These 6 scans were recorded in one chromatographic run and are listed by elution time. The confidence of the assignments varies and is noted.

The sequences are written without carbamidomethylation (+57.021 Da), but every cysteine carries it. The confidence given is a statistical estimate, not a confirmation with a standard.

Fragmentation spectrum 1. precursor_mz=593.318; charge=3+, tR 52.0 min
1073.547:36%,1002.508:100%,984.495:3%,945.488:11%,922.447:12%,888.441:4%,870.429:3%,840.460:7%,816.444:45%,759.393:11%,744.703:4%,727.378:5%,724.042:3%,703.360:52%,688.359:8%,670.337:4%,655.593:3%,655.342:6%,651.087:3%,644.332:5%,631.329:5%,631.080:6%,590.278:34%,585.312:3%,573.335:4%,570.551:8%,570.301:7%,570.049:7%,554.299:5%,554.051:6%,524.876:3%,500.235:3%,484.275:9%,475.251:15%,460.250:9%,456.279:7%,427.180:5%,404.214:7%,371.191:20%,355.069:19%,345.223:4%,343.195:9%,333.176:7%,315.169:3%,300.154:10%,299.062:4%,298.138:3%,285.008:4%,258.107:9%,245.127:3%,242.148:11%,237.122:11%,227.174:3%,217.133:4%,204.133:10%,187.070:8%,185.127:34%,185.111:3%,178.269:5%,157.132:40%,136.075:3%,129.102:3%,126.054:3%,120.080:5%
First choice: TM[Oxidation]ALRLAGELLDAAEGK via the M+3 peak, very strong, 99%
Modified residues: oxidation on M2; Bonds covered: 10 of 16; Order taken from the database: T1-L6, G16-K17
Marked peaks:
129.102,y1-H2O
157.132,internal AL-CO
185.127,internal AL
187.070,internal GE
204.133,y2
227.174,internal LL
242.148,internal LAG
258.107,internal AGE
300.154,internal GEL
315.169,y3-H2O
333.176,y3
371.191,internal LAGE
404.214,y4
475.251,y5
590.278,y6
703.360,y7
816.444,y8
945.488,y9
984.495,y10-H2O
1002.508,y10
1073.547,y11

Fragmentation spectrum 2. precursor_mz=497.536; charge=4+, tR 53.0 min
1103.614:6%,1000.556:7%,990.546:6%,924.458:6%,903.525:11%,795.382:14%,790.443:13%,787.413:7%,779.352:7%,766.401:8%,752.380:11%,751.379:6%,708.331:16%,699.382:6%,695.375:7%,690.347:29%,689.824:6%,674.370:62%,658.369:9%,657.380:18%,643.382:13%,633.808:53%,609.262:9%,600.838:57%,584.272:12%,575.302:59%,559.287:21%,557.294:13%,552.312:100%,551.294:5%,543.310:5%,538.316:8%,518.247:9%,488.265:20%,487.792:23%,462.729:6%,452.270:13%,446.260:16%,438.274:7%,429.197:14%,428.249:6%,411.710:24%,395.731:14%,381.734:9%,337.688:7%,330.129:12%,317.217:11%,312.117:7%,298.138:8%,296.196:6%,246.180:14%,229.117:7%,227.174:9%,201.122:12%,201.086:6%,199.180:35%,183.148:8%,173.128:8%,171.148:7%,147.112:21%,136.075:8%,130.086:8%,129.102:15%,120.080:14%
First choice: IALKNP[Oxidation]HLAEPLVEEAVK, very weak, 25%; else IALKNPH[Oxidation]LAEPLVEEAVK, very weak, 15%; else other, weak, 60%
Same sequence; the site is what is uncertain.
Marked peaks (first sequence):
129.102,y1-H2O
130.086,y1-NH3
147.112,y1
201.086,internal AE
201.122,internal VE-CO
229.117,internal VE
246.180,y2
298.138,internal AEP
312.117,internal EEA-H2O
317.217,y3
330.129,internal EEA
337.688,y6++
395.731,b7++
428.249,y4-H2O
429.197,internal VEEA
446.260,y4
452.270,b8++
487.792,b9++
543.310,b10-H2O++
552.312,b10++
557.294,y5-H2O
575.302,y5
600.838,b11++
657.380,b12++
674.370,y6
1103.614,b10

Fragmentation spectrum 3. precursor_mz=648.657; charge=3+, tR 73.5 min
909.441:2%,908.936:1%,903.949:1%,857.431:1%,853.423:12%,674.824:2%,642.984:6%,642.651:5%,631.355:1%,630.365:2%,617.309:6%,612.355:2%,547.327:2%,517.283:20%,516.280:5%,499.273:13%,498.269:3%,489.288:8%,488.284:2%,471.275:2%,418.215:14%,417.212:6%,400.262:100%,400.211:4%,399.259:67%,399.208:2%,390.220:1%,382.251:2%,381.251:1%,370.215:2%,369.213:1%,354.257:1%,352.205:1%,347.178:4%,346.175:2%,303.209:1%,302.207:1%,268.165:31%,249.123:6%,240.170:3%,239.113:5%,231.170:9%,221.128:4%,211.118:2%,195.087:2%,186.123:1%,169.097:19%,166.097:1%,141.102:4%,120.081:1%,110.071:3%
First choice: HTPFLN[Deamidated]GYRPQFYFR, moderate, 70%; else other, very weak, 30%
Marked peaks:
110.071,imm. H
120.081,imm. F
211.118,a2
239.113,b2
617.309,y9++
642.651,precursor-H2O+++
642.984,precursor-NH3+++
674.824,y10++
853.423,y13++
857.431,y6
903.949,y14++

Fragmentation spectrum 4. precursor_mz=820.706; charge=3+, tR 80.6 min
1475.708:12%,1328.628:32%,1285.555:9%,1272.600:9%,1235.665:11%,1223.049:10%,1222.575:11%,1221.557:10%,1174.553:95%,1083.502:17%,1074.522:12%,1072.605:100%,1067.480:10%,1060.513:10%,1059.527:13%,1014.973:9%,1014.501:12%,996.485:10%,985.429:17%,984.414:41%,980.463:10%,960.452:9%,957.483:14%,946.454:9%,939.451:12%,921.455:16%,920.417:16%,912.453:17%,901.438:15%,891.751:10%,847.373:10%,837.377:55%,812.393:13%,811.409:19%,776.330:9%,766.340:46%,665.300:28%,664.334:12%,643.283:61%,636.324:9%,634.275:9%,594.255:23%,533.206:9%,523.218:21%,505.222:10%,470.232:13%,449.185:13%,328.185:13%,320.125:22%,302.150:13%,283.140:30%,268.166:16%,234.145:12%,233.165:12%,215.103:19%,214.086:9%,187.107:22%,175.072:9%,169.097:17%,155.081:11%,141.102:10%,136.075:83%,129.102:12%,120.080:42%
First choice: DVLAAGHFTFDPGFMATASCESK via the M+1 peak, very strong, 98%
Modified residues: only the fixed ones; Bonds covered: 10 of 22; Order taken from the database: D1-V2, A4-F8, P12-G13, M15-S19, C20-E21, S22-K23
Marked peaks:
120.080,imm. F
129.102,y1-H2O
187.107,a2
215.103,b2
234.145,y2
302.150,internal PGF
328.185,b3
523.218,y4
634.275,y12-H2O++
643.283,y12++
811.409,b8
912.453,b9
984.414,y9
1059.527,b10
1174.553,b11
1285.555,y12
1328.628,b13
1475.708,b14

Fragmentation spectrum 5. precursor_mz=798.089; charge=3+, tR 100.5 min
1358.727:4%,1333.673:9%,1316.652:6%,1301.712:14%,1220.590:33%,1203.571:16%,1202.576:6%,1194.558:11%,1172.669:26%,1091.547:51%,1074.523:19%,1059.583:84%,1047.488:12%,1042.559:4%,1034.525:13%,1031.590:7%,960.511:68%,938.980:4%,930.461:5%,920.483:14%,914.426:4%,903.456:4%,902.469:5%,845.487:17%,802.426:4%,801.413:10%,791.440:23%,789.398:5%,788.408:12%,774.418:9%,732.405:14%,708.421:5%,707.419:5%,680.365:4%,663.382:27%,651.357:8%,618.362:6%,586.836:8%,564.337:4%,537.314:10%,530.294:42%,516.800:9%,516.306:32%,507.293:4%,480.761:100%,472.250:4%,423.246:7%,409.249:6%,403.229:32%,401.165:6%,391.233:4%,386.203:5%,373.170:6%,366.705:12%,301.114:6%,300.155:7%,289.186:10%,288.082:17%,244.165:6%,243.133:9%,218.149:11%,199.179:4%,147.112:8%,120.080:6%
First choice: AM[Oxidation]NRNILNVLFGGAMGGAAVAGAAK via the M+2 peak, very weak, 35%; else other, moderate, 65%
Marked peaks:
120.080,imm. F
147.112,y1
218.149,y2
289.186,y3
472.250,b8++
516.306,y6
680.365,b12++
801.413,b15-NH3++
902.469,b18++
903.456,y11
1042.559,b9

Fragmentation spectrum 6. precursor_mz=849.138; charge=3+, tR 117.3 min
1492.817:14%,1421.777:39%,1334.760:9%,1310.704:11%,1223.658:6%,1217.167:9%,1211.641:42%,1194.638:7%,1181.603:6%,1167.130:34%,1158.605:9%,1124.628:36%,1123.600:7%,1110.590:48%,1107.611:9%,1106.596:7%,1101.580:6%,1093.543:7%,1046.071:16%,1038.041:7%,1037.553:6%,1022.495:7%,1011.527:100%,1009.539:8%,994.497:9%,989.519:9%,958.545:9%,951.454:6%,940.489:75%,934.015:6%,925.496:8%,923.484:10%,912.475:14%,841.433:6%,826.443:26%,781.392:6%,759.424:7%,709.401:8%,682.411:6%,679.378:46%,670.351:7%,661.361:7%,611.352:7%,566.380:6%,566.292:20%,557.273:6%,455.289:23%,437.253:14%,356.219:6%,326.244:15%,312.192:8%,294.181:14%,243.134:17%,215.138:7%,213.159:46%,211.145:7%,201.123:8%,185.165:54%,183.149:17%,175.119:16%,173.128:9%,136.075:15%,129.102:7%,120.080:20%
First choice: IVLELN[Deamidated]PEKAPKTVANFLEYVR via the M+1 peak, weak, 45%; else IVLELNPEKAPKTVANFLEYVR via the M+2 peak, weak, 45%
The extra dalton could be deamidation or an isotope peak.
Marked peaks (first sequence):
120.080,imm. F
136.075,imm. Y
173.128,internal TV-CO
175.119,y1
185.165,a2
201.123,internal TV
213.159,b2
215.138,internal LE-CO
243.134,internal LE
326.244,b3
356.219,internal LEL
437.253,y3
455.289,b4
566.292,y4
611.352,internal PKTVAN
661.361,y5-H2O
679.378,y5
709.401,b13-NH3++
826.443,y6
940.489,y7
994.497,y8-NH3
1011.527,y8
1046.071,b19-NH3++
1101.580,y19-NH3++
1110.590,y9
1211.641,y10

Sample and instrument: Cleavage enzyme: trypsin. How were the spectra acquired? On LTQ Orbitrap, using HCD.